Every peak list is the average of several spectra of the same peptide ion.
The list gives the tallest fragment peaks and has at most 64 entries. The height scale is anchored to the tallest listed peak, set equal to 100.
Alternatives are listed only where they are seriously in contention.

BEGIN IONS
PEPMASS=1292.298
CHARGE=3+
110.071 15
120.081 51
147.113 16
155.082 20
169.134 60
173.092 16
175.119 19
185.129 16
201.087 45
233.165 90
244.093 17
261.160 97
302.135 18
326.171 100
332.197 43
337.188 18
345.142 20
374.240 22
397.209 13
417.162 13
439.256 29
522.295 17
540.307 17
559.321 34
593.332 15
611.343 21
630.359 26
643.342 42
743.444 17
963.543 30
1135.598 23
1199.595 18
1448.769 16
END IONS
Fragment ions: 147.113 = y1+ +K; 374.240 = y3+ +NL; 559.321 = y5+ +GQ; 630.359 = y6+ +A; 743.444 = y7+ +L; 1199.595 = y11+; 261.160 = b2+ +FL; 332.197 = b3+ +A; 963.543 = y9-CH4SO+; 1135.598 = y11-CH4SO+; 1448.769 = y14-CH4SO+; 233.165 = a2+; 155.082 = int. GP; 173.092 = int. TA; 185.129 = int. LA; 201.087 = int. AE; 244.093 = int. DQ; 302.135 = int. AET; 326.171 = int. PVE; 345.142 = int. TDQ; 417.162 = int. AETD; 439.256 = int. PVEI; 522.295 = int. PVPVE; 540.307 = int. PVEIT; 611.343 = int. PVEITA; 110.071 = Imm-H; 120.081 = Imm-F
Interpretation: FLAETDQGPVPVEITAVEDDHVVVDGN(deam)HM(ox)LAGQNLK
Confidence: 60%

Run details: Taxon: Escherichia coli. Which fragmentation method? HCD.